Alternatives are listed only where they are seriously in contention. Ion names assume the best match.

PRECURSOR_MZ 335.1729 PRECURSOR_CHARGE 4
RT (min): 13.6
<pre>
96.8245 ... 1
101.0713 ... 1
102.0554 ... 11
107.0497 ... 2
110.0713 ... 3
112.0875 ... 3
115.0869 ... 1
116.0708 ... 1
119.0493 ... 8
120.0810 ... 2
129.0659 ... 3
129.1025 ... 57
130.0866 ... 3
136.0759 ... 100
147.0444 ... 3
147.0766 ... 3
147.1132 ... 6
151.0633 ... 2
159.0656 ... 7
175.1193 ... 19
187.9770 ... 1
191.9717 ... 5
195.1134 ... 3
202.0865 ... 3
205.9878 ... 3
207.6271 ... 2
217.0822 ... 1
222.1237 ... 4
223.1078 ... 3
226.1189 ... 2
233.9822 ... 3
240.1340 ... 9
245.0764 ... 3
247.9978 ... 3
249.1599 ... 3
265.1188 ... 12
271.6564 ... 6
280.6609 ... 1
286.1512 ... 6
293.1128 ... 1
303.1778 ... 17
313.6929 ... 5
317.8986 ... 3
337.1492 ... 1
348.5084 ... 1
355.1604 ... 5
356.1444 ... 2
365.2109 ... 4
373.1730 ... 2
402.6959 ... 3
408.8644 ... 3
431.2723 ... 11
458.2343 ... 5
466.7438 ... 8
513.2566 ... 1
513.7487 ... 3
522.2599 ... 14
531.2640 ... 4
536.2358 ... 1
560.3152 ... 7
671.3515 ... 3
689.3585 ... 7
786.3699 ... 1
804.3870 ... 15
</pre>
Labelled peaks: 175.1193 is y1 | 303.1778 is y2 | 431.2723 is y3 | 560.3152 is y4 | 280.6609 is y4(2+) | 689.3585 is y5 | 804.3870 is y6 | 402.6959 is y6(2+) | 466.7438 is y7(2+) | 531.2640 is y8(2+) | 408.8644 is y9(3+) | 286.1512 is y2-NH3 | 207.6271 is y3-NH3(2+) | 271.6564 is y4-H2O(2+) | 671.3515 is y5-H2O | 786.3699 is y6-H2O | 458.2343 is y7-NH3(2+) | 522.2599 is y8-H2O(2+) | 249.1599 is a2 | 217.0822 is int(DE-CO) | 245.0764 is int(DE) | 265.1188 is int(YE-CO) | 293.1128 is int(YE) | 355.1604 is int(EKD-H2O) | 373.1730 is int(EKD) | 536.2358 is int(YEKD) | 101.0713 is immonium Q | 102.0554 is immonium E | 112.0875 is immonium R-NH3 | 136.0759 is immonium Y
Interpretation: IYEKDEEKQR
Estimated confidence: very strong
Elemental formula: C57H92N16O21
Error: +0.1 ppm
Backbone bonds with an ion: 9 of 9
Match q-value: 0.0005
Protein match: Glyoxalase domain-containing protein 4 (GLOD4, Q9HC38)
Neutral mass: 1336.662 Da
Order not fixed by the main ion series: none

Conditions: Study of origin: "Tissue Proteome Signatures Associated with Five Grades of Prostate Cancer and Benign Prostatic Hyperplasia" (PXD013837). The sample was sourced from Homo sapiens. Radical prostatectomy tissue in RNAlater, lysed in 6 M urea/DTT, reduced, alkylated, trypsin digested, HLB SPE desalted; nanoLC C18 reversed phase, Orbitrap positive-mode data-dependent HCD, label-free. Cleaved with trypsin. Recorded with HCD fragmentation (instrument: Q Exactive).